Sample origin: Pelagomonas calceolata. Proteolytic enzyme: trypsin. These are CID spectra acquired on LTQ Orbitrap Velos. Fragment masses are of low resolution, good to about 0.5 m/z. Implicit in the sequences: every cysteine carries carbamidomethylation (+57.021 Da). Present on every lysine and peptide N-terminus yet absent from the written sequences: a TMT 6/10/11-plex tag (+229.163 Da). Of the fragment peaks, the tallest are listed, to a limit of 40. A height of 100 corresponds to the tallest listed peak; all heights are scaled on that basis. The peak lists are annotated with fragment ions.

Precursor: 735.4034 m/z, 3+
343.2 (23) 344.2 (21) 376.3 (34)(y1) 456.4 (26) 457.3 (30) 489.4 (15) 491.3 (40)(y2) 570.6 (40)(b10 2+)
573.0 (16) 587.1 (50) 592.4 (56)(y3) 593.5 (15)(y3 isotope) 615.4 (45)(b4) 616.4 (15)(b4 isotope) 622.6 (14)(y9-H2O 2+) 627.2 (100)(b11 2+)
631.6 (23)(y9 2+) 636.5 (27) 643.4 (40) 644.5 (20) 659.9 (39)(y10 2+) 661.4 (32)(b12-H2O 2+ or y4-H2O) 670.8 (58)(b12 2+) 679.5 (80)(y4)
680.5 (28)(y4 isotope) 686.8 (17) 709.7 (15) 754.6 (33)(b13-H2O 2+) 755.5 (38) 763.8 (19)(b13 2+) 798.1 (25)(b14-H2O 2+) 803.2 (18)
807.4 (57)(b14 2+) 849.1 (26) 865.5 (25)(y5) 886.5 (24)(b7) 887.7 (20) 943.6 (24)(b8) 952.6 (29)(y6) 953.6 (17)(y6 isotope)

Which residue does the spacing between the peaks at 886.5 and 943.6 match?
A gap of 57.1 fits glycine (G), residue mass 57.0.

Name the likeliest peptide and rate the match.
NVGDLSAGPVLSWSTDK
Probability correct: 99%
Other contenders: none

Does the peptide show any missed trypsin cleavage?
No, none.

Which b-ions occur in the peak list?
b4, b7, b8, b10, b11, b12, b13 and b14.

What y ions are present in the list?
y1, y2, y3, y4, y5, y6, y9 and y10.